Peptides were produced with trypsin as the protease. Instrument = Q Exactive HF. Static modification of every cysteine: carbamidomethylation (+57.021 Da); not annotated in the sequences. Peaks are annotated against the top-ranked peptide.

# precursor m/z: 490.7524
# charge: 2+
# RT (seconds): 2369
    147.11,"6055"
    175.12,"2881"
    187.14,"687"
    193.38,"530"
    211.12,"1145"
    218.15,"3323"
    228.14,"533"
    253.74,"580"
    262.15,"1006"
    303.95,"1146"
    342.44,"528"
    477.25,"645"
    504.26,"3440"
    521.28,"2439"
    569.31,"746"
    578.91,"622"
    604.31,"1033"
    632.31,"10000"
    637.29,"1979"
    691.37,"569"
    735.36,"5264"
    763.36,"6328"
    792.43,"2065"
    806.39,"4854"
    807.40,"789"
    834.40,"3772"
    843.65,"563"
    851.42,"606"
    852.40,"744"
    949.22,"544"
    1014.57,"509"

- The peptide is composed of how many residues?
  8 residues.

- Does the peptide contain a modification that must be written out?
  No, none to report.

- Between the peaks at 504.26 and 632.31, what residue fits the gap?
  Gap: 128.05 | Match: glutamine (Q) | Residue mass: 128.06

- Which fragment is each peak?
  147.11: y1; 218.15: y2; 477.25: y4; 228.14: b2; 504.26: b4; 632.31: b5; 763.36: b6; 834.40: b7; 735.36: y6-H2O; 211.12: b2-NH3

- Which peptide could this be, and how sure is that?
  ARFEQMAK
Match probability: 0.99

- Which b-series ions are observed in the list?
  b2, b4, b5, b6 and b7.

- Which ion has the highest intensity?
  The m/z 632.31 peak is b5, meaning the first 5 residues (ARFEQ), charge 1+.

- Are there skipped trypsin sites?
  1 left uncut: after R2.